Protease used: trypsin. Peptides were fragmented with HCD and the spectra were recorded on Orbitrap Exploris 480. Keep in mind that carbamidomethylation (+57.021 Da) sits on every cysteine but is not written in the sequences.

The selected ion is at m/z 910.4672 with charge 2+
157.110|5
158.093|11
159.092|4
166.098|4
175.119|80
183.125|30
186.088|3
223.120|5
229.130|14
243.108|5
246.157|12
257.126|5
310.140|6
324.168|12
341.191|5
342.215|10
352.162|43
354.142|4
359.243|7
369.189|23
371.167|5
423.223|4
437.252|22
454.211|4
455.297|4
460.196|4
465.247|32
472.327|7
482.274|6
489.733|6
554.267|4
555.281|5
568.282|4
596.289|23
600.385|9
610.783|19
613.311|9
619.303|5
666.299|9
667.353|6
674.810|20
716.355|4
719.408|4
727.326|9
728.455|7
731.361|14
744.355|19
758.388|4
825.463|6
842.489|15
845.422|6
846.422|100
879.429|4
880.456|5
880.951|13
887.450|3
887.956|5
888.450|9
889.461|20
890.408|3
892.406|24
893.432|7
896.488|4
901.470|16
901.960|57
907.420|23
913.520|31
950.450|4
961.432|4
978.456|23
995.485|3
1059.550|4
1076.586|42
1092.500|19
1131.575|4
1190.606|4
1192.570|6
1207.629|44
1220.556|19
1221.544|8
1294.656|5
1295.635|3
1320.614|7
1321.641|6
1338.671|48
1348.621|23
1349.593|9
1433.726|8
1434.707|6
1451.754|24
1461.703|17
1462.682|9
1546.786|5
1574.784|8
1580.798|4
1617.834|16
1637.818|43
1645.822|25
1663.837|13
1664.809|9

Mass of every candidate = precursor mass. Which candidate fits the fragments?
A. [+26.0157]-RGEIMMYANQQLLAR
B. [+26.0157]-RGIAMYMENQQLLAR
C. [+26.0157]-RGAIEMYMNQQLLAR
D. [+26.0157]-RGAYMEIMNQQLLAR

Choice A, [+26.0157]-RGEIMMYANQQLLAR. Matching the b and y ions to the spectrum gives 31 for A, 21 for B, 21 for C and 21 for D.

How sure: probable
Assigned peaks:
  157.11 y1-H2O+
  158.09 y1-NH3+
  175.12 y1+
  183.13 b1+
  186.09 AN internal
  223.12 b2-NH3+
  229.13 y2-NH3+
  243.11 NQ internal
  246.16 y2+
  257.13 QQ internal
  341.19 a3+
  342.22 y3-NH3+
  352.16 b3-NH3+
  359.24 y3+
  369.19 b3+
  371.17 NQQ internal
  454.21 b7++
  455.30 y4-NH3+
  465.25 b4-NH3+
  472.33 y4+
  482.27 b4+
  489.73 b8++
  596.29 b5-NH3+
  600.39 y5+
  610.78 b10++
  613.31 b5+
  666.30 b11-NH3++
  674.81 b11++
  716.36 a6+
  727.33 b6-NH3+
  731.36 b12++
  744.36 b6+
  825.46 y7-NH3+
  842.49 y7+
  879.43 a7+
  901.47 p-H2O++
  901.96 p-NH3++
  907.42 b7+
  913.52 y8+
  961.43 b8-NH3+
  978.46 b8+
  1076.59 y9+
  1092.50 b9+
  1190.61 y10-NH3+
  1192.57 a10+
  1207.63 y10+
  1220.56 b10+
  1320.61 a11+
  1321.64 y11-NH3+
  1338.67 y11+
  1348.62 b11+
  1451.75 y12+
  1461.70 b12+
  1546.79 a13+
  1574.78 b13+
  1580.80 y13+
  1617.83 a14+
  1637.82 y14+
  1645.82 b14+